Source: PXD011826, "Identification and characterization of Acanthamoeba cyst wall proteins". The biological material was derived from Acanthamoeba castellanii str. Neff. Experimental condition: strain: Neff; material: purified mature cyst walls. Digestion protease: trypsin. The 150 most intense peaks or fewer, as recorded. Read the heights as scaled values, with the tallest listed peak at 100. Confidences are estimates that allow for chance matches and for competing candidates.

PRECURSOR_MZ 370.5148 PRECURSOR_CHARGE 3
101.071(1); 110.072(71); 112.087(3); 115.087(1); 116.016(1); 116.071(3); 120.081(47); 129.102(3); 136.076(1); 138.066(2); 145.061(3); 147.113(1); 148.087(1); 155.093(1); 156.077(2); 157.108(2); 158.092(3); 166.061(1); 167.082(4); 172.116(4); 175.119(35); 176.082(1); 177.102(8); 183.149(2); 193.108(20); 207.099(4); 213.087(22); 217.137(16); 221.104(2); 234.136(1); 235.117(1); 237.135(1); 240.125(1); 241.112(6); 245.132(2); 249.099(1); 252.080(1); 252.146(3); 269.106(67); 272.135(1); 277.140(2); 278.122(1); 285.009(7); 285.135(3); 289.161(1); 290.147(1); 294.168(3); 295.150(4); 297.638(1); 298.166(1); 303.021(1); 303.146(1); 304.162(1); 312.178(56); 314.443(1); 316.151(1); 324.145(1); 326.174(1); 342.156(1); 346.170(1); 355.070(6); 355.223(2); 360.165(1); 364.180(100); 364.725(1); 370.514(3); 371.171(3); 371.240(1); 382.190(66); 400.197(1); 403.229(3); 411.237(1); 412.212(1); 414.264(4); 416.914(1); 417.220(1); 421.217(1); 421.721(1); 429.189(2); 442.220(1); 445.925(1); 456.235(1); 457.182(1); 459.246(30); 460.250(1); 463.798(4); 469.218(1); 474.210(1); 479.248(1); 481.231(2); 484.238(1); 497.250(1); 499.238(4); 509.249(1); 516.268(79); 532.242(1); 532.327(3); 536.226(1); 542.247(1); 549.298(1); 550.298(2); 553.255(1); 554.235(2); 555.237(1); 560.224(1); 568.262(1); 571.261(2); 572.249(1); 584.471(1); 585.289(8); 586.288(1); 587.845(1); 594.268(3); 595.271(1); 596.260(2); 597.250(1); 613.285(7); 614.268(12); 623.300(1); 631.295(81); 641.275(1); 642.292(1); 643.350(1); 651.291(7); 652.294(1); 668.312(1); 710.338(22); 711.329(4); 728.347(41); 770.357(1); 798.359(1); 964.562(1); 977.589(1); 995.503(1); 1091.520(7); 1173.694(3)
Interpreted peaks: 175.119 y(1), 312.178 y(2), 459.246 y(3), 516.268 y(4), 631.295 y(5), 316.151 y(5)^2+, 728.347 y(6), 421.217 y(7)^2+, 269.106 b(2), 382.190 b(3), 479.248 b(4), 240.125 b(4)^2+, 594.268 b(5), 297.638 b(5)^2+, 651.291 b(6), 798.359 b(7), 157.108 y(1)-H2O, 158.092 y(1)-NH3, 294.168 y(2)-H2O, 295.150 y(2)-NH3, 442.220 y(3)-NH3, 499.238 y(4)-NH3, 614.268 y(5)-NH3, 364.180 b(3)-H2O, 241.112 a(2), 623.300 a(6), 370.514 p^3+, 213.087 int. PN[+0.9840], 217.137 int. ML-CO, 245.132 int. ML, 285.135 int. FH, 342.156 int. GFH, 457.182 int. N[+0.9840]GFH, 554.235 int. PN[+0.9840]GFH, 110.072 imm(H), 112.087 imm(R-NH3), 120.081 imm(F), 460.250 y(3) iso1, 555.237 int. PN[+0.9840]GFH iso1, 595.271 b(5) iso1, 652.294 b(6) iso1
Ranking:
  HMLPN[+0.9840]GFHR - secure, 99%
Modified residues: deamidation on N5 | Elemental formula: C49H72N16O12S | Matched intensity: 80% | Bonds covered: 7 of 8 | Species: Acanthamoeba castellanii | Order not shown by the fragments: H1-M2